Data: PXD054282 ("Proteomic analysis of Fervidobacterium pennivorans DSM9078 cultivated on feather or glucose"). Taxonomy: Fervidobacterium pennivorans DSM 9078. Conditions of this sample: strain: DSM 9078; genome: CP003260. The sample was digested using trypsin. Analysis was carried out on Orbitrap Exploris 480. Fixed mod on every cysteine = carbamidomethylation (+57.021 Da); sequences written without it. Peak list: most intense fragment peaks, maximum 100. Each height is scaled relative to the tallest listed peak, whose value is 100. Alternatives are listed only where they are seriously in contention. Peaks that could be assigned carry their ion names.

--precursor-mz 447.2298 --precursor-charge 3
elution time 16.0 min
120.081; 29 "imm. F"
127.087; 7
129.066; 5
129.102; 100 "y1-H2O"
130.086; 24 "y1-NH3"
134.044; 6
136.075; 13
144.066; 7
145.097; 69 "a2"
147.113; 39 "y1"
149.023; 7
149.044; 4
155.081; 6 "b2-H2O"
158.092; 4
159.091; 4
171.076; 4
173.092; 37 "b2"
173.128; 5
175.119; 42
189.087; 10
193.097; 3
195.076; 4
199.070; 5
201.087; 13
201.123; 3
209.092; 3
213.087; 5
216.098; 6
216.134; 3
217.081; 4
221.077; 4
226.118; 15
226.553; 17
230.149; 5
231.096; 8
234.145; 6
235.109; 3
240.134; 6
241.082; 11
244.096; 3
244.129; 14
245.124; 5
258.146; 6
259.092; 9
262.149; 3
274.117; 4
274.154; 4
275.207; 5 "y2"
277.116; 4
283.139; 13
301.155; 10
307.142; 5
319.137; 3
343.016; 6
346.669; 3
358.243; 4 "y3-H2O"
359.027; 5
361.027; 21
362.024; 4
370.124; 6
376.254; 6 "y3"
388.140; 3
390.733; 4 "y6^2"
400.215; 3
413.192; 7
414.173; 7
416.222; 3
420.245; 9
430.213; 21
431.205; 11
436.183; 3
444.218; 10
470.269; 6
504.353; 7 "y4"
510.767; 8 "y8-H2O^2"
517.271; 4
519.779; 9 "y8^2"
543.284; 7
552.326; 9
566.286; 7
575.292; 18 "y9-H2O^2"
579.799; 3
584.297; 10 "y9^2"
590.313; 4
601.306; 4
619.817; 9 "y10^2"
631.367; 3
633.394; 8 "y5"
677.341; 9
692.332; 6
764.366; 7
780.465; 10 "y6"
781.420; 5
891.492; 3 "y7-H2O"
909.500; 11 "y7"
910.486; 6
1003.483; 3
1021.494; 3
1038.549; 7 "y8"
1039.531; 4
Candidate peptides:
1. TAEEEFEKTKK [99%]
Elemental formula: C58H94N14O22; Calculated monoisotopic mass: 1338.6667 Da; Intensity explained: 44%; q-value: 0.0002; From protein: Cellobiose phosphorylase (Ferpe_0816, H9UBN9); Precursor neutral mass: 1338.668 Da; Order not fixed by the main ion series: none